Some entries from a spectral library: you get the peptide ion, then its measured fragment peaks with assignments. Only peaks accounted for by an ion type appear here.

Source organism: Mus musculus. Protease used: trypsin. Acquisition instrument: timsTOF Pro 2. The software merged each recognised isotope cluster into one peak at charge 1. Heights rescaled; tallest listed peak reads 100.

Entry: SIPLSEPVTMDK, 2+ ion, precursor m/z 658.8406
298.174 1 b3
375.167 1 y3-18
427.219 2 internal PLSE
476.217 3 y4-18
494.228 2 y4
672.336 2 y6-18
690.346 11 y6
819.389 3 y7
906.425 23 y8
1019.500 2 y9
1098.552 8 y10-18
1116.558 100 y10
Reliability: firm

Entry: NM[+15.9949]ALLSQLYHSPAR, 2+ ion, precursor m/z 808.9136
262.083 1 b2
333.121 2 b3
343.206 2 y3
430.239 3 y4
446.203 4 b4
559.289 2 b5
567.299 3 y5
730.363 4 y6
887.462 2 b8
971.511 2 y8
1058.535 7 y9
1171.622 2 y10
1355.734 1 y12
1616.820 100 precursor
Reliability: firm

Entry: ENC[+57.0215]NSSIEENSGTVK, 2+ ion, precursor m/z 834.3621
226.078 3 b2-18
347.227 4 y3
404.121 6 b3
404.246 3 y4
491.279 5 y5
518.169 4 b4
587.179 11 b5-18
605.194 3 b5
605.324 8 y6
674.212 8 b6-18
703.811 1 y13-18(2+)
734.365 12 y7
787.309 3 b7-18
825.363 7 precursor-18(2+)
863.410 14 y8
917.341 2 b8-17
976.495 6 y9
1045.504 2 y10-18
1063.521 7 y10
1150.546 2 y11
1264.604 2 y12
1667.713 100 precursor
Reliability: firm